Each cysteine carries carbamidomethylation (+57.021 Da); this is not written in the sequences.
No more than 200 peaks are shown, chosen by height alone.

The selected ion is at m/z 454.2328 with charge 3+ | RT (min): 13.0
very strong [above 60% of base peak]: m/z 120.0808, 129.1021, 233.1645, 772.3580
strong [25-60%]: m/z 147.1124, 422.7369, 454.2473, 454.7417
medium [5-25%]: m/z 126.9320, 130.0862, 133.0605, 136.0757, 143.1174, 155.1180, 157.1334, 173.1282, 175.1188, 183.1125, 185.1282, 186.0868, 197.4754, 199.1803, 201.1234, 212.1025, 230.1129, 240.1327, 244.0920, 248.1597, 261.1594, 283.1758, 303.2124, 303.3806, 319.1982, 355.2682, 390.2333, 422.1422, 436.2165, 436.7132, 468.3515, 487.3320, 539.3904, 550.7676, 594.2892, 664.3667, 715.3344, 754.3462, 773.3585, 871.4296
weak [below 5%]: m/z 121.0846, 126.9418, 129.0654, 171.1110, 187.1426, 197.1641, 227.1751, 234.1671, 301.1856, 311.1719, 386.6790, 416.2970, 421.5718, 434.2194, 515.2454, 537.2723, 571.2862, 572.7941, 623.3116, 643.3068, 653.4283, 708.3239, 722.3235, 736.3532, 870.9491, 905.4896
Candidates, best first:
* FLAGTVGGSHGTEK [very strong, 99%]
Calculated mass: 1359.6783 Da
Mass error: -1.3 ppm
Explained intensity: 55%
Cleavages seen: 8 of 13
Annotated peaks:
ion	m/z
immonium F	120.0808
y8	772.3580
y1-18	129.1021
a2	233.1645
y1	147.1124
y9	871.4296
internal-TV-28	173.1282
b2	261.1594
y9^2+	436.2165
internal-LA-28	157.1334
internal-LA	185.1282
y1-17	130.0862
y8 13C	773.3585
internal-AGT-18	212.1025
internal-AGT	230.1129
internal-TV	201.1234
y12^2+	550.7676
y7	715.3344
internal-TV-18	183.1125
y8-18	754.3462
y4	434.2194
y8^2+	386.6790
y5	571.2862
a2 13C	234.1671
y11^2+	515.2454
immonium F 13C	121.0846
internal-AG	129.0654
Looks chimeric with: KLLIANNGM[Oxidation]AATK [z=3] - y2 248.1597, y3 319.1982, b3 355.2682, y4 390.2333, b4 468.3515, y5 537.2723, b5 539.3904, y6 594.2892, b6 653.4283

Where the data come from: Enzymatic digestion was performed using trypsin. MS/MS fragmentation: HCD.